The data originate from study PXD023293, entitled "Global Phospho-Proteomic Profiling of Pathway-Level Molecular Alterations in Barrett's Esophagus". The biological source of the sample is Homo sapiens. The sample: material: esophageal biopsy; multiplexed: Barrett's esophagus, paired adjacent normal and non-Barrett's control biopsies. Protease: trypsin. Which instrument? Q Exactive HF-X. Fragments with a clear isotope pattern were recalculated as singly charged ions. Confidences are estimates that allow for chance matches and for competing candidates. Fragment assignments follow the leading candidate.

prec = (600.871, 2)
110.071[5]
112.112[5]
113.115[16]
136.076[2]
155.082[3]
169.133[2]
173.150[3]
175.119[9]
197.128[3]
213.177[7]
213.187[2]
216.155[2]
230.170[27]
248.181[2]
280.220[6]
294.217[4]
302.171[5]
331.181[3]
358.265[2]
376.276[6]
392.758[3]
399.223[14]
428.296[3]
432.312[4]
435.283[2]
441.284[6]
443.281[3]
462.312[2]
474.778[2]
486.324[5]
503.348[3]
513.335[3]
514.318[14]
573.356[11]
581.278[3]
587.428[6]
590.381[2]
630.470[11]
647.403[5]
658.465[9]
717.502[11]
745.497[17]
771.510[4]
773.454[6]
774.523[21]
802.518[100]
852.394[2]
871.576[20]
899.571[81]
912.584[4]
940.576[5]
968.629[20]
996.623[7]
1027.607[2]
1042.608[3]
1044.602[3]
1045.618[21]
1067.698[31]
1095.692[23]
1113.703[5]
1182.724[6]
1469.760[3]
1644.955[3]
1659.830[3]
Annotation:
155.08  internal GP
169.13  internal PV-28
197.13  internal PV
230.17  cleaved tag
302.17  y3
392.76  b4-18^2+
399.22  y4
441.28  b5-18^2+
587.43  b1
630.47  a2
658.47  b2
717.50  a3
745.50  b3
774.52  a4
802.52  b4
871.58  a5
899.57  b5
968.63  a6
996.62  b6
1067.70  a7
1095.69  b7
Top candidate: (tmt)-K(tmt)ASGPPVS
How sure: 99%
Modified residues: a TMT 6/10/11-plex tag on the N-terminus and a TMT 6/10/11-plex tag on K1; Molecular formula: C48[13C]8H95N11[15N]2O15; Calculated mass: 1199.7280 Da; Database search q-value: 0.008; Cleavage: one end was not made by the enzyme